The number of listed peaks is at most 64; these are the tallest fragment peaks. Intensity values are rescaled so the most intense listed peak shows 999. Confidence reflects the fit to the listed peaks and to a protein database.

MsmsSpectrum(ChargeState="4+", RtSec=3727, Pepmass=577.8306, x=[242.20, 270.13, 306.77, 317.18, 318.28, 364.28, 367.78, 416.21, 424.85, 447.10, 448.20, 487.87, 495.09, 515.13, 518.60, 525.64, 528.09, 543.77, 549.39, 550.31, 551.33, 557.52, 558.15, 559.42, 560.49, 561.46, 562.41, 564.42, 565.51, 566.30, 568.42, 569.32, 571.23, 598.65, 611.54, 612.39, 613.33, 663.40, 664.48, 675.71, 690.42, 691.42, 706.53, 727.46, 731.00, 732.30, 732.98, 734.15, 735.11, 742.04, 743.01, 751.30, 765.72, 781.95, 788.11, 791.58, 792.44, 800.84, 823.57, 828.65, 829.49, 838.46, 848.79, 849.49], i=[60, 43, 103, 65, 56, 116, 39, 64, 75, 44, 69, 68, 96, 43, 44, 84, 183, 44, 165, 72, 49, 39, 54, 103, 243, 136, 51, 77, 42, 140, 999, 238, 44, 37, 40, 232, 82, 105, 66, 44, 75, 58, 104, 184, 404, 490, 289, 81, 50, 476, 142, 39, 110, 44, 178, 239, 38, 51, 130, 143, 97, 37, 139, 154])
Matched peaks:
- 317.18: y3+ +IGK
- 416.21: y4+ +V
- 612.39: y6+ +PV
- 306.77: y6++
- 727.46: y7+ +D
- 731.00: y14++
- 788.11: y15++ +N
- 823.57: y16++ +A
- 549.39: y16+++
- 364.28: b3+ +IHL
- 564.42: b5+ +SL
- 663.40: b6+ +V
- 367.78: b7++ +A
- 742.04: b14++
- 791.58: b15++ +V
- 706.53: b13++ or a7+
- 613.33: y6+ isotope
Best match: IHLSLVANPSHLEAVDPVVIGK [about even]; else LHLSLVANPSHLEAVDPVVIGK [about even]
Measured neutral mass: 2307.293 Da

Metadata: Digestion was done with trypsin. The spectra were recorded with CID fragmentation. Fragment m/z values are accurate only to about 0.5.